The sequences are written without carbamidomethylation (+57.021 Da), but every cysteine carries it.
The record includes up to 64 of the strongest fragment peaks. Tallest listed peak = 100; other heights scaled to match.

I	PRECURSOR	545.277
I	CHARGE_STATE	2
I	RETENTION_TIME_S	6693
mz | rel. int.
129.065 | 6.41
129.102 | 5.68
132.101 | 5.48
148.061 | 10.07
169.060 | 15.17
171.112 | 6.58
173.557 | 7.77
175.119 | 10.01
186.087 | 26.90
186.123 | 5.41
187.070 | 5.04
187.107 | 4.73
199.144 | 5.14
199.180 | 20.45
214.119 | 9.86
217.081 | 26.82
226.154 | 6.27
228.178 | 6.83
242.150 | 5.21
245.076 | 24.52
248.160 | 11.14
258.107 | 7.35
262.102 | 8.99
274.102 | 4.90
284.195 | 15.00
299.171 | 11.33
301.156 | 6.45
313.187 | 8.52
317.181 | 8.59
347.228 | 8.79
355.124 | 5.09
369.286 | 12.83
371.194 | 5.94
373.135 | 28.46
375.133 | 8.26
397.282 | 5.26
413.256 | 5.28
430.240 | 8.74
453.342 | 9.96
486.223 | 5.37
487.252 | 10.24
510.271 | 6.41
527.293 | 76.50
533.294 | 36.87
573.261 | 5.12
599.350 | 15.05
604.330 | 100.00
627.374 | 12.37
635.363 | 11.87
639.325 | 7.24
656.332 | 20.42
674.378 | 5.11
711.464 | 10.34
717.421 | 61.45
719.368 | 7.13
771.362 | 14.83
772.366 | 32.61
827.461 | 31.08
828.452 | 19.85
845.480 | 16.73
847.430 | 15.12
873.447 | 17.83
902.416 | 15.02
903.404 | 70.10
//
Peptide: DEQIAGEVTK (near certain)
Modified residues: none
Bonds covered: 6 of 9
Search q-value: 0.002
Termini: one end was not made by the enzyme
Order taken from the database: D1-E2, G6-E7, T9-K10
Fragment annotation: 604.330 y6, 717.421 y7, 533.294 y5, 827.461 y8-H2O, 373.135 b3, 217.081 a2, 245.076 b2, 828.452 y8-NH3, 845.480 y8, 248.160 y2, 347.228 y3, 313.187 internal QIA, 258.107 internal AGE, 371.194 internal EQI, 129.102 y1-H2O, 486.223 b4, 242.150 internal IAG, 355.124 b3-H2O

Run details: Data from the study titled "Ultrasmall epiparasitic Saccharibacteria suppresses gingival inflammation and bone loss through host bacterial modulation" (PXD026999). Sample origin: Schaalia odontolytica. Recorded for this sample: material: cell wall; medium: brain heart infusion (BHI) broth; time: 24 h growth; extract: mutanolysin-released cell wall proteins. Digestion was done with trypsin. For these measurements the instrument was Orbitrap Fusion.